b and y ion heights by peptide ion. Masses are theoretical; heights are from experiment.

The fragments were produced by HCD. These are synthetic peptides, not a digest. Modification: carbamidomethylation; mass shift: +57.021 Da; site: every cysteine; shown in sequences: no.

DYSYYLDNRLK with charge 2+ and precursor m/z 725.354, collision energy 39
147.113 0.10 y(1),
260.197 0.07 y(2),
279.098 0.62 b(2),
366.130 0.36 b(3),
379.730 0.03 y(6)^2,
416.298 0.06 y(3),
461.261 0.06 y(7)^2,
529.193 0.02 b(4),
530.341 1.00 y(4),
542.793 0.03 y(8)^2,
586.309 0.02 y(9)^2,
645.368 0.39 y(5),
758.452 0.57 y(6),
921.515 0.68 y(7),
1084.579 0.21 y(8),
1171.611 0.27 y(9)

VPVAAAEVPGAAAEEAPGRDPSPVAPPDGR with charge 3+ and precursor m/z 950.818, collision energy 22
197.128 0.17 b(2),
232.140 0.13 y(2),
296.197 0.15 b(3),
367.234 0.20 b(4),
438.271 0.27 b(5),
496.762 0.01 y(10)^2,
509.308 0.22 b(6),
612.310 0.01 y(6),
638.351 0.35 b(7),
737.419 0.52 b(8),
744.881 0.05 y(15)^2,
808.431 0.01 y(8),
809.403 0.02 y(16)^2,
834.472 0.01 b(9),
872.455 0.01 b(19)^2,
873.924 0.01 y(17)^2,
891.493 0.01 b(10),
909.442 0.01 y(18)^2,
929.968 0.09 b(20)^2,
944.961 0.02 y(19)^2,
962.531 0.01 b(11),
980.480 0.01 y(20)^2,
992.516 0.10 y(10),
1008.990 0.03 y(21)^2,
1022.011 0.01 b(22)^2,
1033.568 0.01 b(12),
1057.517 1.00 y(22)^2,
1107.051 0.20 y(23)^2,
1107.543 0.21 y(11),
1155.590 0.01 b(25)^2,
1171.572 0.21 y(24)^2,
1207.091 0.23 y(25)^2,
1242.609 0.17 y(26)^2,
1278.128 0.16 y(27)^2,
1310.156 0.02 b(28)^2,
1327.662 0.07 y(28)^2,
1376.188 0.01 y(29)^2,
1433.727 0.01 b(16)

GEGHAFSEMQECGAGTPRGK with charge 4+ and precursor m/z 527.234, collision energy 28
147.113 0.07 y(1),
187.071 0.13 b(2),
204.134 0.06 y(2),
229.148 0.03 y(4)^2,
301.820 0.03 y(9)^3,
308.182 0.05 y(6)^2,
343.648 0.03 b(7)^2,
343.701 0.03 y(7)^2,
344.835 0.03 y(10)^3,
372.212 0.29 y(8)^2,
381.152 0.05 b(4),
387.521 0.09 y(11)^3,
408.170 0.15 b(8)^2,
431.201 0.28 y(12)^3,
452.227 0.69 y(9)^2,
457.288 0.38 y(4),
473.690 0.11 b(9)^2,
516.748 0.93 y(10)^2,
537.719 0.07 b(10)^2,
558.336 0.06 y(5),
580.777 1.00 y(11)^2,
599.257 0.25 b(6),
602.240 0.06 b(11)^2,
615.357 0.31 y(6),
640.621 0.15 y(18)^3,
646.298 0.69 y(12)^2,
686.289 0.18 b(7),
686.394 0.05 y(7),
710.819 0.17 y(13)^2,
743.416 0.20 y(8),
754.335 0.04 y(14)^2,
815.332 0.74 b(8),
903.447 0.08 y(9),
946.372 0.18 b(9),
1032.489 0.04 y(10)

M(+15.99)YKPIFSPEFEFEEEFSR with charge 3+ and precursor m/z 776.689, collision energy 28
175.119 0.20 y(1),
262.151 0.18 y(2),
311.106 0.07 b(2),
409.219 0.22 y(3),
439.201 0.08 b(3),
442.223 0.09 b(7)^2,
490.749 0.14 b(8)^2,
538.262 0.28 y(4),
555.270 0.28 b(9)^2,
628.805 0.14 b(10)^2,
649.338 0.10 b(5),
667.305 0.56 y(5),
693.326 0.19 b(11)^2,
723.315 0.58 y(11)^2,
766.831 0.10 y(12)^2,
796.347 0.69 y(6),
883.438 0.77 b(7),
943.416 1.00 y(7),
1072.458 0.52 y(8),
1109.534 0.45 b(9),
1219.527 0.38 y(9),
1348.569 0.14 y(10),
1385.645 0.16 b(11)

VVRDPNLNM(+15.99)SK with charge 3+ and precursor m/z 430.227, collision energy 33
147.113 0.24 y(1),
178.126 0.01 b(3)^2,
199.144 0.12 b(2),
234.145 0.31 y(2),
235.640 0.46 b(4)^2,
284.166 0.07 b(5)^2,
304.657 0.03 y(5)^2,
341.188 0.09 b(6)^2,
355.245 0.12 b(3),
381.180 0.31 y(3),
397.730 0.03 b(7)^2,
410.205 0.06 y(7)^2,
470.272 1.00 b(4),
495.223 0.63 y(4),
528.269 0.04 b(9)^2,
545.769 0.33 y(9)^2,
567.325 0.21 b(5),
595.303 0.42 y(10)^2,
608.307 0.31 y(5),
681.368 0.77 b(6),
722.350 0.08 y(6),
794.452 0.03 b(7),
819.403 0.05 y(7),
908.495 0.02 b(8),
934.430 0.01 y(8)

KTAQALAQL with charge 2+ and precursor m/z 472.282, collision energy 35
132.102 0.46 y(1),
215.126 0.04 b(4)^2,
230.150 0.03 b(2),
250.645 0.07 b(5)^2,
260.160 0.11 y(2),
301.187 0.06 b(3),
307.187 0.10 b(6)^2,
331.198 0.03 y(3),
342.706 0.04 b(7)^2,
429.246 0.15 b(4),
500.283 1.00 b(5),
613.367 0.75 b(6),
684.404 0.45 b(7),
812.462 0.14 b(8)

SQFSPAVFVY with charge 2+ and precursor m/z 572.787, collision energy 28
182.081 1.00 y(1),
216.098 0.16 b(2),
281.150 0.17 y(2),
363.166 0.05 b(3),
428.218 0.07 y(3),
618.288 0.08 b(6),
717.357 0.41 b(7),
864.425 0.34 b(8)

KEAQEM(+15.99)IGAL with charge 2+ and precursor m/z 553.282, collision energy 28
132.102 0.90 y(1),
203.139 0.51 y(2),
258.145 0.03 b(2),
260.160 0.21 y(3),
293.645 0.02 b(5)^2,
329.182 0.08 b(3),
367.163 0.45 b(6)^2,
373.245 0.13 y(4),
423.705 0.14 b(7)^2,
452.216 0.59 b(8)^2,
457.241 0.13 b(4),
487.734 0.24 b(9)^2,
520.280 0.05 y(5),
586.283 0.15 b(5),
649.323 0.04 y(6),
733.319 0.55 b(6),
777.381 0.02 y(7),
846.403 0.58 b(7),
848.418 0.01 y(8),
903.424 0.86 b(8),
974.461 1.00 b(9)

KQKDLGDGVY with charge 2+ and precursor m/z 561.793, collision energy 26
182.081 0.52 y(1),
281.150 0.07 y(2),
385.256 0.08 b(3),
393.211 0.10 b(7)^2,
421.722 0.20 b(8)^2,
471.256 1.00 b(9)^2,
613.367 0.09 b(5),
785.415 0.21 b(7),
842.437 0.19 b(8),
941.505 0.51 b(9),
994.484 0.21 y(9)

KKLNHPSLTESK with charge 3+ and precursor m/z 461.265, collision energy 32
129.102 1.00 b(2)^2,
147.113 0.25 y(1),
234.145 0.84 y(2),
257.197 0.05 b(2),
311.195 0.09 b(5)^2,
359.722 0.02 b(6)^2,
363.187 0.09 y(3),
370.281 0.03 b(3),
381.206 0.94 y(7)^2,
403.238 0.06 b(7)^2,
449.735 0.12 y(8)^2,
459.780 0.04 b(8)^2,
464.235 0.21 y(4),
506.757 0.08 y(9)^2,
510.303 0.03 b(9)^2,
563.299 0.19 y(10)^2,
574.825 0.10 b(10)^2,
577.319 0.22 y(5),
618.341 0.12 b(11)^2,
621.383 0.42 b(5),
627.346 0.48 y(11)^2,
664.351 0.52 y(6),
761.404 0.64 y(7),
805.468 0.01 b(7),
898.463 0.05 y(8),
918.552 0.02 b(8),
1012.506 0.03 y(9),
1125.590 0.03 y(10),
1148.642 0.01 b(10)

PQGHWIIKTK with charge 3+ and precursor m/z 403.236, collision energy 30
147.113 0.31 y(1),
210.603 0.19 b(4)^2,
226.119 0.23 b(2),
248.160 0.46 y(2),
283.140 0.11 b(3),
301.715 0.06 y(5)^2,
303.643 0.55 b(5)^2,
360.185 0.17 b(6)^2,
376.255 0.30 y(3),
394.755 0.16 y(6)^2,
420.199 1.00 b(4),
463.285 0.10 y(7)^2,
480.774 0.04 b(8)^2,
489.340 0.79 y(4),
491.795 0.38 y(8)^2,
531.298 0.08 b(9)^2,
555.825 0.36 y(9)^2,
602.424 0.45 y(5),
606.278 0.30 b(5),
719.362 0.15 b(6),
788.503 0.21 y(6),
832.446 0.10 b(7)